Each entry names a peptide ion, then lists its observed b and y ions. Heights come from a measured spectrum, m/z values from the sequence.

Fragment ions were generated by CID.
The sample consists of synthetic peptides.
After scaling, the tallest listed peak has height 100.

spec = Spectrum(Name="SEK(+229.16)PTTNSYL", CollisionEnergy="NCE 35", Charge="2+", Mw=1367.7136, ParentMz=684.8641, ions={295.165: (4, "y2"), 382.197: (2, "y3"), 437.248: (2, "b6(2+)"), 494.269: (4, "b7(2+)"), 496.240: (2, "y4"), 537.785: (11, "b8(2+)"), 574.340: (37, "b3"), 576.827: (16, "y8(2+)"), 597.288: (8, "y5"), 619.317: (100, "b9(2+)"), 641.348: (15, "y9(2+)"), 671.393: (1, "b4"), 772.440: (5, "b5"), 795.388: (24, "y7"), 873.488: (6, "b6"), 987.531: (6, "b7"), 1074.563: (7, "b8")})

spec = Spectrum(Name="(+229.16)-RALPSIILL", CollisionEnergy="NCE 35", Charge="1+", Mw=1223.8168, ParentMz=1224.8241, ions={386.271: (14, "b1"), 457.308: (9, "b2"), 570.393: (16, "b3"), 655.439: (8, "y6"), 667.445: (2, "b4"), 754.477: (11, "b5"), 768.523: (2, "y7"), 839.560: (23, "y8"), 867.561: (24, "b6"), 980.645: (33, "b7"), 1093.729: (100, "b8")})

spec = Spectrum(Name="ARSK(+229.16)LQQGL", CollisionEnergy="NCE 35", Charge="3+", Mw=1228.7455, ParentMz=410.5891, ions={132.102: (6, "y1"), 189.123: (13, "y2"), 228.146: (3, "b2"), 315.178: (2, "b3"), 317.182: (13, "y3"), 336.721: (9, "b4(2+)"), 393.263: (39, "b5(2+)"), 445.241: (8, "y4"), 457.293: (53, "b6(2+)"), 458.295: (34, "y6(2+)"), 501.811: (9, "y7(2+)"), 521.322: (100, "b7(2+)"), 549.833: (59, "b8(2+)"), 558.325: (7, "y5")})

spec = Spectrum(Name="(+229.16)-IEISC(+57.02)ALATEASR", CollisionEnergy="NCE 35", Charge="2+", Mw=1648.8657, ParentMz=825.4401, ions={262.151: (2, "y2"), 333.188: (24, "y3"), 343.254: (35, "b1"), 462.231: (6, "y4"), 472.297: (100, "b2"), 563.278: (14, "y5"), 585.381: (55, "b3"), 634.315: (27, "y6"), 654.317: (6, "y12(2+)"), 672.413: (21, "b4"), 747.400: (21, "y7"), 818.437: (14, "y8"), 832.444: (13, "b5"), 903.481: (54, "b6"), 978.467: (28, "y9"), 1016.565: (53, "b7"), 1065.499: (95, "y10"), 1087.602: (41, "b8"), 1178.583: (71, "y11"), 1188.650: (13, "b9"), 1307.626: (100, "y12"), 1317.692: (24, "b10"), 1388.729: (10, "b11"), 1475.761: (14, "b12")})

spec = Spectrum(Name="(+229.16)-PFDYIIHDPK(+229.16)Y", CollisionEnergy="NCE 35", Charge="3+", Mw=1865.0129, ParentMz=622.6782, ions={318.700: (1, "y3(2+)"), 376.213: (2, "y4(2+)"), 444.742: (31, "y5(2+)"), 474.291: (1, "b2"), 501.285: (8, "y6(2+)"), 539.339: (3, "y2"), 557.827: (4, "y7(2+)"), 558.308: (28, "b7(2+)"), 589.318: (25, "b3"), 615.821: (21, "b8(2+)"), 636.392: (100, "y3"), 639.358: (17, "y8(2+)"), 664.348: (2, "b9(2+)"), 751.419: (34, "y4"), 752.382: (25, "b4"), 770.406: (15, "y10(2+)"), 865.466: (32, "b5"), 888.478: (14, "y5"), 978.550: (46, "b6"), 1001.562: (2, "y6")})

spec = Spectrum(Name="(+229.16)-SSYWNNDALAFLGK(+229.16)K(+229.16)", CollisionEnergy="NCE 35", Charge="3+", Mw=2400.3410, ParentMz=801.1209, ions={317.202: (10, "b1"), 367.270: (5, "y2(2+)"), 376.276: (40, "y1"), 395.781: (17, "y3(2+)"), 404.234: (14, "b2"), 452.323: (24, "y4(2+)"), 525.857: (57, "y5(2+)"), 561.376: (48, "y6(2+)"), 567.298: (60, "b3"), 617.918: (19, "y7(2+)"), 653.437: (100, "y8(2+)"), 710.950: (12, "y9(2+)"), 733.534: (19, "y2"), 753.377: (43, "b4"), 767.971: (17, "y10(2+)"), 790.555: (86, "y3"), 824.993: (24, "y11(2+)"), 867.420: (33, "b5"), 903.639: (69, "y4"), 918.033: (26, "y12(2+)"), 981.463: (10, "b6"), 999.564: (36, "y13(2+)"), 1013.544: (57, "b14(2+)"), 1043.080: (36, "y14(2+)"), 1050.708: (64, "y5"), 1096.490: (90, "b7"), 1121.745: (90, "y6"), 1167.527: (52, "b8"), 1234.829: (10, "y7"), 1280.611: (19, "b9"), 1305.866: (10, "y8"), 1351.648: (24, "b10"), 1420.893: (2, "y9"), 1498.716: (10, "b11"), 1611.800: (7, "b12")})

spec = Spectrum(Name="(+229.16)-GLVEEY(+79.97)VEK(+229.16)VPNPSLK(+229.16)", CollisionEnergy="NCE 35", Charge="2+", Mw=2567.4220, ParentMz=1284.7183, ions={376.276: (8, "y1"), 400.276: (2, "b2"), 489.360: (8, "y2"), 499.344: (5, "b3"), 576.392: (2, "y3"), 628.387: (8, "b4"), 670.937: (1, "y8(2+)"), 673.445: (32, "y4"), 735.458: (2, "y9(2+)"), 757.429: (4, "b5"), 787.488: (3, "y5"), 793.418: (1, "b9(2+)"), 842.952: (3, "b10(2+)"), 884.540: (100, "y6"), 906.507: (2, "y11(2+)"), 948.500: (4, "b12(2+)"), 983.609: (17, "y7"), 997.026: (1, "b13(2+)"), 1000.459: (5, "b6"), 1035.550: (1, "y13(2+)"), 1040.542: (1, "b14(2+)"), 1085.084: (3, "y14(2+)"), 1097.084: (1, "b15(2+)"), 1099.527: (4, "b7"), 1228.570: (17, "b8"), 1340.867: (8, "y8"), 1469.909: (2, "y9"), 1568.978: (3, "y10"), 1585.828: (23, "b9"), 1684.896: (62, "b10"), 1812.007: (2, "y11"), 1895.992: (13, "b12"), 1941.050: (1, "y12")})

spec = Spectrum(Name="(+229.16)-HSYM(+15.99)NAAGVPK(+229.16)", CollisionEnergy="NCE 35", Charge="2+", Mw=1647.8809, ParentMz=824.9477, ions={367.229: (9, "b1"), 376.276: (6, "y1"), 454.261: (6, "b2"), 473.328: (100, "y2"), 475.224: (2, "b6(2+)"), 539.253: (1, "b8(2+)"), 572.397: (3, "y3"), 588.787: (2, "b9(2+)"), 617.324: (5, "b3"), 629.418: (14, "y4"), 637.313: (2, "b10(2+)"), 700.456: (13, "y5"), 764.360: (4, "b4"), 771.493: (8, "y6"), 878.403: (2, "b5"), 885.536: (7, "y7"), 949.440: (6, "b6"), 1020.477: (10, "b7"), 1032.571: (4, "y8"), 1077.499: (8, "b8"), 1176.567: (61, "b9"), 1195.634: (2, "y9"), 1273.620: (2, "b10"), 1282.666: (8, "y10")})

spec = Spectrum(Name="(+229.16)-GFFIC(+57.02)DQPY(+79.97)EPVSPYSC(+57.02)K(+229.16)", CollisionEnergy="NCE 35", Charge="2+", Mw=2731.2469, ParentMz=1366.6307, ions={434.260: (3, "b2"), 536.306: (3, "y2"), 581.328: (9, "b3"), 623.338: (6, "y3"), 694.413: (9, "b4"), 786.402: (3, "y4"), 818.370: (1, "y11(2+)"), 854.443: (8, "b5"), 882.399: (2, "y12(2+)"), 883.455: (25, "y5"), 939.913: (2, "y13(2+)"), 969.470: (100, "b6"), 970.487: (78, "y6"), 1019.928: (1, "y14(2+)"), 1069.555: (8, "y7"), 1076.470: (1, "y15(2+)"), 1097.529: (56, "b7"), 1150.004: (4, "y16(2+)"), 1166.608: (37, "y8"), 1194.582: (3, "b8"), 1223.539: (2, "y17(2+)"), 1295.650: (11, "y9"), 1437.611: (4, "b9"), 1538.680: (7, "y10"), 1566.654: (18, "b10"), 1635.733: (34, "y11"), 1663.707: (1, "b11"), 1762.775: (19, "b12"), 1763.791: (15, "y12"), 1849.807: (2, "b13"), 1878.818: (2, "y13")})

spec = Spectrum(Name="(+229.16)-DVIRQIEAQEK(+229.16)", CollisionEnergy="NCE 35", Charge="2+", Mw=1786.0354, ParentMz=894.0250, ions={345.197: (3, "b1"), 376.276: (12, "y1"), 444.266: (2, "b2"), 505.318: (5, "y2"), 557.350: (2, "b3"), 615.854: (3, "y8(2+)"), 633.377: (3, "y3"), 641.869: (1, "b9(2+)"), 672.396: (3, "y9(2+)"), 704.414: (21, "y4"), 706.391: (4, "b10(2+)"), 713.451: (6, "b4"), 721.930: (100, "y10(2+)"), 833.457: (7, "y5"), 841.509: (3, "b5"), 946.541: (3, "y6"), 954.593: (3, "b6"), 1074.599: (6, "y7"), 1083.636: (17, "b7"), 1154.673: (3, "b8"), 1282.732: (4, "b9"), 1411.774: (10, "b10"), 1442.853: (2, "y10")})

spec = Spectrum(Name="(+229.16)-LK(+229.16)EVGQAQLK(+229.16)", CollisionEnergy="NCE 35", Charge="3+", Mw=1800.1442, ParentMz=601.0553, ions={188.642: (2, "y1(2+)"), 309.213: (1, "y3(2+)"), 343.254: (6, "b1"), 344.731: (1, "y4(2+)"), 350.760: (6, "b2(2+)"), 376.276: (64, "y1"), 415.281: (47, "b3(2+)"), 437.271: (1, "y6(2+)"), 464.815: (57, "b4(2+)"), 486.806: (2, "y7(2+)"), 489.360: (65, "y2"), 493.326: (30, "b5(2+)"), 551.327: (4, "y8(2+)"), 557.355: (100, "b6(2+)"), 592.874: (65, "b7(2+)"), 617.418: (33, "y3"), 656.903: (75, "b8(2+)"), 688.456: (43, "y4"), 700.512: (5, "b2"), 713.445: (40, "b9(2+)"), 729.956: (15, "y9(2+)"), 816.514: (7, "y5"), 829.555: (7, "b3"), 873.536: (38, "y6"), 928.623: (4, "b4"), 972.604: (10, "y7"), 985.645: (5, "b5"), 1101.646: (3, "y8"), 1113.703: (5, "b6"), 1184.740: (3, "b7"), 1312.799: (1, "b8")})

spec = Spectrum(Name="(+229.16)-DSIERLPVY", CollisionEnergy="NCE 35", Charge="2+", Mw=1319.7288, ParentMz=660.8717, ions={281.150: (5, "y2"), 324.197: (1, "y5(2+)"), 345.197: (47, "b1"), 378.202: (37, "y3"), 415.732: (91, "b5(2+)"), 432.229: (20, "b2"), 472.274: (36, "b6(2+)"), 488.777: (1, "y8(2+)"), 491.286: (11, "y4"), 520.801: (51, "b7(2+)"), 545.313: (41, "b3"), 570.335: (100, "b8(2+)"), 647.388: (49, "y5"), 674.356: (56, "b4"), 776.430: (16, "y6"), 830.457: (17, "b5"), 889.514: (16, "y7"), 943.541: (10, "b6"), 976.546: (76, "y8"), 1139.662: (5, "b8")})